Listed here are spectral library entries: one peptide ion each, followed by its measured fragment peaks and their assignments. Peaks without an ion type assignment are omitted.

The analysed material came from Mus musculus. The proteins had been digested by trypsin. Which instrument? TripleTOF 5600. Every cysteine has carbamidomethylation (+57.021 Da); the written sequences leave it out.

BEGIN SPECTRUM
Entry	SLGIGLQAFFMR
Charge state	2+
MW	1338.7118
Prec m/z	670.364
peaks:
371.235; 25 <b(4)>
453.221; 74 <y(3)>
570.295; 24 <y(10)^2+>
600.296; 40 <y(4)>
799.396; 87 <y(6)>
912.469; 85 <y(7)>
1082.599; 24 <y(9)>
1139.615; 100 <y(10)>
END SPECTRUM
Estimated confidence: 99%

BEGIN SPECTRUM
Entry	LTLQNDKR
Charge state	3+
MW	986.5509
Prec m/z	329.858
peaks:
175.120; 10 <y(1)>
187.142; 26 <a(2)>
303.212; 61 <y(2)>
322.158; 23 <y(5)-17^2+>
515.266; 13 <y(4)-17>
532.286; 51 <y(4)>
643.314; 26 <y(5)-17>
660.349; 71 <y(5)>
773.420; 39 <y(6)>
874.467; 81 <y(7)>
987.563; 100 <precursor>
END SPECTRUM
Estimated confidence: 99%